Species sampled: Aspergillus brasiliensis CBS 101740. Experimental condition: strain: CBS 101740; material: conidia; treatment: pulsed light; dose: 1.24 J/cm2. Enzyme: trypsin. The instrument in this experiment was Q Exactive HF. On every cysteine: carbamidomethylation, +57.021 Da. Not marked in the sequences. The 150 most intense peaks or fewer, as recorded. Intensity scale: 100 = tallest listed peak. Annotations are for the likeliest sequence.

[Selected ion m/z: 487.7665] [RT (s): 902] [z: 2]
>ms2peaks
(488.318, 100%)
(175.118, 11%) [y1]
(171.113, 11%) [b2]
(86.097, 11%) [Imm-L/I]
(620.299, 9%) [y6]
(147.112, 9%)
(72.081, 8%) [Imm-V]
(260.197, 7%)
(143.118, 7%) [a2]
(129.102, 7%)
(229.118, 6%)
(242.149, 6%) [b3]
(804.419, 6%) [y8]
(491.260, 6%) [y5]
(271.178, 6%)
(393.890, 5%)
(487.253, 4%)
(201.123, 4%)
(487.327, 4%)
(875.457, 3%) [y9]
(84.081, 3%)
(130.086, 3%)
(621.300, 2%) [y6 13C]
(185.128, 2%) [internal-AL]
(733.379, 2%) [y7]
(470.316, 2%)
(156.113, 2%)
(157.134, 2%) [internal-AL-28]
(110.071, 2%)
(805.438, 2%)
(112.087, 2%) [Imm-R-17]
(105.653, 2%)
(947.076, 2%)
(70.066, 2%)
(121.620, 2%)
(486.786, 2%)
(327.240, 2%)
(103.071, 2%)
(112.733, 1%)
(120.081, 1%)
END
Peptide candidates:
- VAALEASSAR - 0.99
Modified residues: none; Theoretical neutral mass: 973.5193 Da; Error: -0.8 ppm; Matched intensity: 33%; Backbone bonds with an ion: 6 of 9; Protein's organism: Aspergillus brasiliensis